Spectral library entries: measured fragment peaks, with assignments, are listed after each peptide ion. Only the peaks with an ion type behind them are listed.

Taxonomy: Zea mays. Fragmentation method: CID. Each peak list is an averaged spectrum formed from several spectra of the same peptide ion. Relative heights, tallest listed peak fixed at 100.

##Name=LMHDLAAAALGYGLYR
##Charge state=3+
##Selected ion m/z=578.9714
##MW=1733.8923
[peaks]
[497.211,12] "b4"
[508.281,29] "y4"
[582.296,5] "a5"
[610.291,12] "b5"
[671.343,29] "y5"
[681.330,18] "b6"
[724.373,4] "a7"
[728.363,100] "y6"
[752.366,31] "b7"
[795.411,3] "a8"
[823.402,33] "b8"
[841.448,22] "y7"
[894.439,30] "b9"
[912.483,9] "y8"
Certainty: very high

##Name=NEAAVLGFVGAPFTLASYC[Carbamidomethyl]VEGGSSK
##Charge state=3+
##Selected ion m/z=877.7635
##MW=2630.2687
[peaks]
[217.130,21] "internal PF-CO"
[244.089,75] "b2"
[245.122,26] "internal PF"
[298.102,17] "b3-NH3"
[315.127,82] "b3"
[321.174,16] "y3"
[328.162,47] "internal PFT-H2O"
[346.172,28] "internal PFT"
[373.185,16] "internal GAPF"
[386.163,100] "b4"
[389.151,18] "internal C[Carbamidomethyl]VE"
[435.215,64] "y5"
[485.230,71] "b5"
[564.257,43] "y6"
[598.316,29] "b6"
[663.326,31] "y7"
[801.872,33] "y15^2+"
[802.382,52] "y15^2+ M+1"
[823.354,27] "y8"
[901.475,19] "b9"
[986.416,26] "y9"
[1029.530,26] "b11"
[1073.445,54] "y10"
[1144.480,34] "y11"
Certainty: very high

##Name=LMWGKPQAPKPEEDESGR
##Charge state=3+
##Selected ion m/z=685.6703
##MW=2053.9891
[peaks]
[297.189,23] "internal APK"
[372.198,27] "internal WGK"
[448.207,27] "y4"
[459.685,26] "y8^2+"
[604.288,76] "y16^3+"
[607.774,13] "y11^2+"
[647.964,43] "y17^3+"
[692.280,16] "y6"
[720.331,91] "y13^2+"
[812.891,67] "y15^2+"
[905.930,100] "y16^2+"
[912.458,11] "b8"
[913.464,12] "b8 M+1"
[918.366,48] "y8"
[971.455,11] "y17^2+"
[971.947,17] "y17^2+ M+1"
[1143.516,11] "y10"
[1214.548,8] "y11"
Certainty: very high

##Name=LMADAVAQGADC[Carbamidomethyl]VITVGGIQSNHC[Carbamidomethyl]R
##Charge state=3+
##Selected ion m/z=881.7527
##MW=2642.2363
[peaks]
[217.132,18] "a2"
[389.142,15] "internal MADA"
[431.189,31] "b4"
[474.228,14] "a5"
[502.224,34] "b5"
[573.293,17] "a6"
[586.246,9] "y4"
[601.293,46] "b6"
[672.327,19] "b7"
[673.270,14] "y5"
[800.382,28] "b8"
[801.339,24] "y6"
[858.391,16] "y15^2+"
[893.915,15] "y16^2+"
[894.405,19] "y16^2+ M+1"
[914.414,11] "y7"
[922.413,61] "y17^2+"
[971.437,21] "y8"
[977.442,8] "y18-H2O^2+"
[977.935,26] "y18-NH3^2+"
[986.447,40] "y18^2+"
[1013.458,16] "y19-NH3^2+"
[1021.964,100] "y19^2+"
[1028.453,57] "y9"
[1071.495,37] "y20^2+"
[1107.016,16] "y21^2+"
[1107.513,36] "y21^2+ M+1"
[1127.520,14] "y10"
[1164.531,14] "y22^2+"
[1200.049,28] "y23^2+"
[1228.573,21] "y11"
Certainty: very high

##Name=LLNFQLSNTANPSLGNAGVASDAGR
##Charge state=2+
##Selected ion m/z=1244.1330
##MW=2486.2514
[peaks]
[505.226,34] "y5"
[576.266,71] "y6"
[712.391,49] "b6-NH3"
[729.421,78] "b6"
[732.353,66] "y8"
[803.396,43] "y9"
[816.451,25] "b7"
[930.490,36] "b8"
[974.453,91] "y11"
[1031.543,33] "b9"
[1087.535,34] "y12"
[1102.581,41] "b10"
[1216.620,80] "b11"
[1235.611,85] "prec-NH3^2+"
[1271.618,100] "y14"
[1385.672,38] "y15"
Certainty: very high